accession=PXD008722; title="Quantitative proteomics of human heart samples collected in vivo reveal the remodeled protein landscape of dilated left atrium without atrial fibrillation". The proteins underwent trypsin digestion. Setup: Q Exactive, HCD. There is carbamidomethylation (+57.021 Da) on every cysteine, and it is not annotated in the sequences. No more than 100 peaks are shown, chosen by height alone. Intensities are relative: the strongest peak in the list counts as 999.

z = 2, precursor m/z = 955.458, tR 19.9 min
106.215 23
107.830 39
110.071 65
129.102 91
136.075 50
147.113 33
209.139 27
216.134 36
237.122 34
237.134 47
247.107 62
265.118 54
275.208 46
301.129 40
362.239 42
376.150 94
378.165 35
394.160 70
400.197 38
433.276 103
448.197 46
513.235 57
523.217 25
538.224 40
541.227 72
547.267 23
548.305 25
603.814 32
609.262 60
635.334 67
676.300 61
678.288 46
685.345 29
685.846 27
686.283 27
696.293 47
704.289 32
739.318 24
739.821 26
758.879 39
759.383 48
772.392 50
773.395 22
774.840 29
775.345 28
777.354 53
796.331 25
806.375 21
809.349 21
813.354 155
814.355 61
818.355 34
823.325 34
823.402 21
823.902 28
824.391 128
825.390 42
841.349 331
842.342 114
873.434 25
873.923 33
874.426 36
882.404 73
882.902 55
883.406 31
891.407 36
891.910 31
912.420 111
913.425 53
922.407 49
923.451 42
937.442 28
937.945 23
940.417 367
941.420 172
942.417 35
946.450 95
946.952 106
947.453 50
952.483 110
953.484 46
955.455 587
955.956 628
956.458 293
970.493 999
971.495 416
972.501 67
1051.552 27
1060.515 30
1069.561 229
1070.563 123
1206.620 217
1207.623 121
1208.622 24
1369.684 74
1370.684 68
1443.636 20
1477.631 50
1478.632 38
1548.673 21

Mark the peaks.
y9 (970.493), p++ 13C (955.956), p++ (955.455), y9 13C (971.495), b7 (940.417), b6 (841.349), p++ 13C2 (956.458), y10 (1069.561), y11 (1206.620), b7 13C (941.420), a6 (813.354), y10 13C (1070.563), y11 13C (1207.623), a7 (912.420), y9-H2O (952.483), p-H2O++ 13C (946.952), y4 (433.276), p-H2O++ (946.450), b3-H2O (376.150), y1-H2O (129.102), y12 (1369.684), b15++ (882.404), b4 (541.227), b3 (394.160), y12 13C (1370.684), y6 (635.334), y9 13C2 (972.501), imm H (110.071), b2-H2O (247.107), a6 13C (814.355), a5 (676.300), internal PTHSDA (609.262), a4 (513.235), b15++ 13C (882.902), b2 (265.118), a7 13C (913.425), y7 (772.392), imm Y (136.075), b12 (1477.631), p-H2O++ 13C2 (947.453), b7-H2O (922.407), y13++ 13C (759.383), internal HV (237.134), y9-H2O 13C (953.484), y2 (275.208), internal FYH (448.197), y3 (362.239), internal PTHSD (538.224), internal YH (301.129), y13++ (758.879), internal YHV (400.197), b12 13C (1478.632), y15++ 13C (874.426), internal SK (216.134), b7 13C2 (942.417), internal TEF (378.165), b14++ (818.355), a2 (237.122), y15++ (873.923), y1 (147.113), y11++ (603.814), b5 (704.289), b15++ 13C2 (883.406), b13++ (774.840), y12++ (685.345), y14++ 13C (823.902), b13++ 13C (775.345), internal HV-CO (209.139), b5-H2O (686.283), y12++ 13C (685.846), y10-H2O (1051.552), b12++ 13C (739.821), y8 (873.434), b4-H2O (523.217), y5 (548.305), b12++ (739.318), y11 13C2 (1208.622), internal FYHV (547.267), y7 13C (773.395), b14-H2O++ (809.349), y14++ (823.402), b13 (1548.673)

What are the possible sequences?
YTEFYHVPTHSDASKK 99%